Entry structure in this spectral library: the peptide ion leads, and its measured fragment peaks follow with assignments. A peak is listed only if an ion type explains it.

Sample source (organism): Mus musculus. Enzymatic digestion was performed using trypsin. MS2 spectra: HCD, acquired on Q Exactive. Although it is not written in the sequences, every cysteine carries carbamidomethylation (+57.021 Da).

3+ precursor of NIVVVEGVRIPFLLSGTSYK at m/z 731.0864
171.15	6	int. VV-CO
173.13	6	int. LS-CO
183.11	12	int. LS-H2O
183.15	6	int. IP-CO
185.16	4	int. IV-CO
199.14	7	int. VV
199.18	3	int. LL-CO
200.14	100	a2
201.12	6	int. LS
211.14	6	int. IP
213.16	4	int. IV
227.17	3	int. LL
228.13	56	b2
229.12	3	int. VE
258.14	4	int. LSG
310.18	10	y2
327.20	34	b3
358.21	3	int. IPF
397.21	9	y3
426.27	7	b4
498.25	3	y4
555.27	8	y5
625.29	3	y6-NH3
642.30	15	y6
691.39	4	y12++
755.39	7	y7
769.44	18	y14++
769.94	20	y14++ M+1
833.97	18	y15++
868.47	6	y8
883.50	37	y16++
924.03	3	y17-H2O++
924.53	5	y17-NH3++
933.03	49	y17++
974.06	6	y18-NH3++
982.56	71	y18++
983.06	94	y18++ M+1
1112.61	13	y10
1537.87	3	y14
Conf.: very strong, 99%

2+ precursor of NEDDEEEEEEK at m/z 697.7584
102.06	31	imm. E
129.10	22	y1-H2O
130.09	17	y1-NH3
147.11	15	y1
216.10	93	a2
226.08	49	b2-H2O
244.09	71	b2
259.09	36	int. EE
276.15	32	y2
359.12	16	b3
534.24	21	y4
663.28	35	y5
792.32	40	y6
921.36	24	y7
1036.38	56	y8
1151.43	100	y9
Conf.: very strong, 99%